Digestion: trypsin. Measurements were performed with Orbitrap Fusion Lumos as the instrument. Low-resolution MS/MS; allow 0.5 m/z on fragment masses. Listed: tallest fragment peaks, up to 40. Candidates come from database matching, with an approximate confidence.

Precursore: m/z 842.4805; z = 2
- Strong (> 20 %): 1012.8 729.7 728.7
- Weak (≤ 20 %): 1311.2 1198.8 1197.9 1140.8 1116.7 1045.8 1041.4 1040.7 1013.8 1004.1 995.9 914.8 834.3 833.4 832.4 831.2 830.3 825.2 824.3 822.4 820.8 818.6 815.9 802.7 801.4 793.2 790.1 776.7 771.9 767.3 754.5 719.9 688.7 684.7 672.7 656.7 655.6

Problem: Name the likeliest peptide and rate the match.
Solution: IIFIGQPINSQVAQR
Posterior probability: 99%

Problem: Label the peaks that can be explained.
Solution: y6 688.7; y7 802.7; y9 1012.8; y10 1140.8; y11 1197.9; b6 672.7; y9-NH3 995.9; b6-NH3 655.6; y9 M+1 1013.8; y11 M+1 1198.8

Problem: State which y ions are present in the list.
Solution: y6, y7, y9, y10 and y11.

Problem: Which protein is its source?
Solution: ATP-dependent Clp protease proteolytic subunit (SELMODRAFT_130729, D8T2X2), residues 38 to 52; it is shared, with other genes numbering 1.